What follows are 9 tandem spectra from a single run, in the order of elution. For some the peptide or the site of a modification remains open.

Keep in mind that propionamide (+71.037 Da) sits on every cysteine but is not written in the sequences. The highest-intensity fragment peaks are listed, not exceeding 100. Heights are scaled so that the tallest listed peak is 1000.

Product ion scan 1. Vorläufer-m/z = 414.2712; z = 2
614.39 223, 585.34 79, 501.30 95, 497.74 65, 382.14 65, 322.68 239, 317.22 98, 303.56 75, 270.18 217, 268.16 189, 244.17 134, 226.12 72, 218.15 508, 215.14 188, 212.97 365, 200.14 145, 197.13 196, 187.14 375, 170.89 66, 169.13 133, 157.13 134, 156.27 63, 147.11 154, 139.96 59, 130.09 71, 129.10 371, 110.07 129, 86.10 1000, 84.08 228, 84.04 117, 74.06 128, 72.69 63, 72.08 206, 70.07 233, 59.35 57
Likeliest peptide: KVVKEPK
Posterior probability: 0.45
Interpreted peaks: 147.11 is y_1 +K, 244.17 is y_2 +P, 501.30 is y_4 +KE, 129.10 is y_1-H2O, 130.09 is y_1-NH3, 70.07 is immonium P, 72.08 is immonium V, 84.04 is immonium E-H2O, 84.08 is immonium K-NH3

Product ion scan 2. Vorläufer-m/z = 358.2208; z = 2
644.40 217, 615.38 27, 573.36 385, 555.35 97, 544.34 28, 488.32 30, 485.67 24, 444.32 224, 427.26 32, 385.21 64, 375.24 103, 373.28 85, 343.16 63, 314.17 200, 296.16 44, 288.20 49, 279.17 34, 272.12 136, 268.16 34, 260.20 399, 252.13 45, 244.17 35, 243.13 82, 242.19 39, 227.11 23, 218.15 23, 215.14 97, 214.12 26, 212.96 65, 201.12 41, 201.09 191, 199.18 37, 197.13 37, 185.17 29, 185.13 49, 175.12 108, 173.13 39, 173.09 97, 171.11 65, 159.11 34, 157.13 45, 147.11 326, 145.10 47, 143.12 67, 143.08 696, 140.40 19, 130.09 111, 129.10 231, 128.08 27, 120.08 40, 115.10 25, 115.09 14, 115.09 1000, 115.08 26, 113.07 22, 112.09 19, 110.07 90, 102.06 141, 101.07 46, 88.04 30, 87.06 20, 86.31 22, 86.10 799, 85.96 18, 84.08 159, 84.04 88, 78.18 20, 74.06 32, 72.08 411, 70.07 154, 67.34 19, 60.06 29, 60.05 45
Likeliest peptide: AAEAILK
Posterior probability: 0.65
Next best: AAEALLK, 0.30
Mass alone cannot separate the I and L versions.
Interpreted peaks, taking the likeliest candidate: 147.11 is y_1 +K, 260.20 is y_2 +L, 373.28 is y_3 +I, 444.32 is y_4 +A, 573.36 is y_5 +E, 644.40 is y_6 +A, 143.08 is b_2 +AA, 272.12 is b_3 +E, 343.16 is b_4 +A, 129.10 is y_1-H2O, 130.09 is y_1-NH3, 242.19 is y_2-H2O, 555.35 is y_5-H2O, 115.09 is a_2, 157.13 is int(AI-CO), 173.09 is int(AE-CO), 185.13 is int(AI), 201.09 is int(AE), 296.16 is int(EAI-H2O), 314.17 is int(EAI), 385.21 is int(AEAI), 427.26 is int(EAIL), 84.04 is immonium E-H2O, 84.08 is immonium K-NH3, 86.10 is immonium L/I, 102.06 is immonium E

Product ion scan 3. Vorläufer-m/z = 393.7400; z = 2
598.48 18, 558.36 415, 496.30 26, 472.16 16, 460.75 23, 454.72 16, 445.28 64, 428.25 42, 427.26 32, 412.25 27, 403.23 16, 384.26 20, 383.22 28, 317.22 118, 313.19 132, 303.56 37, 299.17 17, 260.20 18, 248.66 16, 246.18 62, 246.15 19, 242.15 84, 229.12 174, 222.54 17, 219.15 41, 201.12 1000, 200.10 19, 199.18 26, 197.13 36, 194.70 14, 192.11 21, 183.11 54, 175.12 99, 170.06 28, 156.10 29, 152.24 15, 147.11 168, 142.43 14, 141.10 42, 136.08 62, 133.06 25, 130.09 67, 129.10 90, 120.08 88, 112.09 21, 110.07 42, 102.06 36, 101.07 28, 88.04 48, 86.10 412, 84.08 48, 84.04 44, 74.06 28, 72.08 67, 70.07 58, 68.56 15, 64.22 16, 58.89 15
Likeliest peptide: DILQAVK
Posterior probability: 0.85
Molecular formula: C35H63N9O11
Matched intensity: 74%
Cleavages seen: 5 of 6
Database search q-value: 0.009
Protein: Protein Niban 2 (NIBAN2, A0AAA9RW37)
Position in protein: 688-694
Residues the ladder does not order: D1-I2
Interpreted peaks: 147.11 is y_1 +K, 246.18 is y_2 +V, 317.22 is y_3 +A, 445.28 is y_4 +Q, 558.36 is y_5 +L, 229.12 is b_2 +DI, 129.10 is y_1-H2O, 130.09 is y_1-NH3, 427.26 is y_4-H2O, 428.25 is y_4-NH3, 88.04 is a_1, 201.12 is a_2, 200.10 is int(QA), 242.15 is int(LQ), 299.17 is int(QAV), 313.19 is int(LQA), 412.25 is int(LQAV), 72.08 is immonium V, 84.04 is immonium Q-NH3, 84.08 is immonium K-NH3, 86.10 is immonium L/I, 101.07 is immonium Q

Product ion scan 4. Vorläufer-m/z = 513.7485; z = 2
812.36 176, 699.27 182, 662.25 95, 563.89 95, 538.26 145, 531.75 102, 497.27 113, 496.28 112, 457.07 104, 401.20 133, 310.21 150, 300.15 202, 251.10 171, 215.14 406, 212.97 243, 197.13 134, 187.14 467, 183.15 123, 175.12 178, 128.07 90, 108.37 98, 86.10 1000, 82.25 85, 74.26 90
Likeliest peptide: no reliable match

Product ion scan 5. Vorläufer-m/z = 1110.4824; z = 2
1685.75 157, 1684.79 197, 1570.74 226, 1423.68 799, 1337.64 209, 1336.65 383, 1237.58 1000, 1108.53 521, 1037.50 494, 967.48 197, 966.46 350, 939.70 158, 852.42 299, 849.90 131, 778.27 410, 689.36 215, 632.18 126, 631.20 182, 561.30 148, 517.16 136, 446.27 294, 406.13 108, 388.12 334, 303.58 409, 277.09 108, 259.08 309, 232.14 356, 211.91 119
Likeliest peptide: none found

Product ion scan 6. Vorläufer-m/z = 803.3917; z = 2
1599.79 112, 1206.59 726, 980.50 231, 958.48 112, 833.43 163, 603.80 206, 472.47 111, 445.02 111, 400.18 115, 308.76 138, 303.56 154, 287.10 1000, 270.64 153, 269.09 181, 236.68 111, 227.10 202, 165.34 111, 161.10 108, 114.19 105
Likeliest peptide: no confident match

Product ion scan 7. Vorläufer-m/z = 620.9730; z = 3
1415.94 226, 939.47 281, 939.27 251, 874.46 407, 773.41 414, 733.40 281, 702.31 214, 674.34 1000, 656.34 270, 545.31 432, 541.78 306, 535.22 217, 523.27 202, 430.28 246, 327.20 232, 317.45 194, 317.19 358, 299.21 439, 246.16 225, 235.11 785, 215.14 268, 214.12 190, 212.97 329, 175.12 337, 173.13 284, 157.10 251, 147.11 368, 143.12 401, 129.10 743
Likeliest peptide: none found

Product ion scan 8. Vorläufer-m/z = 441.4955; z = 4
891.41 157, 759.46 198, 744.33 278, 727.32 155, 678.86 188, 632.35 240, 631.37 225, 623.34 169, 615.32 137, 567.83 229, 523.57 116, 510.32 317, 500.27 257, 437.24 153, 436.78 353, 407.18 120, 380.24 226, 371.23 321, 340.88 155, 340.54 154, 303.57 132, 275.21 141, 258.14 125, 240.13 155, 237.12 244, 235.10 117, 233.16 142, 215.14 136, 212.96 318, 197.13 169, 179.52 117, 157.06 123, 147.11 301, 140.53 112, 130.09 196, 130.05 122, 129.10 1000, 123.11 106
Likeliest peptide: unassigned

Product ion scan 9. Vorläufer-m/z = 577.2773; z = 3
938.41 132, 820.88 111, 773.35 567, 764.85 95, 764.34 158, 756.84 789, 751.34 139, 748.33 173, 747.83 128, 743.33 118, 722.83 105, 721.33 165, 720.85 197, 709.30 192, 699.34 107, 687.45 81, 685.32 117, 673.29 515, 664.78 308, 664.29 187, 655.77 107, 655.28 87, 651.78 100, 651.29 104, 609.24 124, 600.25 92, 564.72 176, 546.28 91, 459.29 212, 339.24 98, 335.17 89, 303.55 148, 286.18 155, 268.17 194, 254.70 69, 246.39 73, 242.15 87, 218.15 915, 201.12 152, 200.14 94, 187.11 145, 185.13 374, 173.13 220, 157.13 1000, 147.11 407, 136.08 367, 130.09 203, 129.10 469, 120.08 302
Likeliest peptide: unidentified

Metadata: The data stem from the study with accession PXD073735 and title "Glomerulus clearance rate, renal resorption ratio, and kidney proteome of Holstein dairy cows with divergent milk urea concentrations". Taxon: Bos taurus. Sample details: strain: German Holstein; material: kidney cortex and medulla; medium: total mixed ration, 15% crude protein. The peptides come from proteins digested with trypsin. Spectra from Q Exactive HF.